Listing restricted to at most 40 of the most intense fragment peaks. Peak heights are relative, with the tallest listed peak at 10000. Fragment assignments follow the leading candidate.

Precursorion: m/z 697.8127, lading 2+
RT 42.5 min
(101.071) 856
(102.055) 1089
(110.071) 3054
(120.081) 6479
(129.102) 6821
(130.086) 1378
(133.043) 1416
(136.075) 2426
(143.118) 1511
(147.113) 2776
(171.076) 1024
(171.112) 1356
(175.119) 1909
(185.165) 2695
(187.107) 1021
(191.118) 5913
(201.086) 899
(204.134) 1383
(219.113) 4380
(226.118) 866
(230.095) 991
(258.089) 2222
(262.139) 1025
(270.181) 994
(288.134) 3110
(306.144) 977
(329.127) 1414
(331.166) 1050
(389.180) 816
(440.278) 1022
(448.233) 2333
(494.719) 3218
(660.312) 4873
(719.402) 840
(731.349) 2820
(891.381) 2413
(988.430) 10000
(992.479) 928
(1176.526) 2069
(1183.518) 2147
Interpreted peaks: {"imm. F": 120.081, "imm. C(cam)": 133.043, "y(1)": 175.119, "a(2)": 191.118, "b(2)": 219.113, "internal PC(cam)-CO": 230.095, "internal PC(cam)": 258.089, "b(3)-H2O": 288.134, "b(3)": 306.144, "internal PC(cam)A": 329.127, "b(4)-H2O": 389.180, "y(3)": 448.233, "y(8)++": 494.719, "y(5)": 660.312, "y(6)": 731.349, "y(7)": 891.381, "y(8)": 988.430}
Call: AFSTPC(cam)APDLC(cam)R (confidence 99%)
Molecular formula: C58H91N17O19S2
Precursor mass error: -0.7 ppm
Organism: Homo sapiens
Neutral mass: 1393.611 Da
Order not fixed by the main ion series: A1-F2, P8-D9, L10-C11

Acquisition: Organism(s): Homo sapiens. Sample conditions: clinical group: rheumatoid arthritis; material: CD14+ monocytes; treatment: tocilizumab; time: 4 months; method: LC-MS/MS Q Exactive. MS/MS fragmentation: HCD.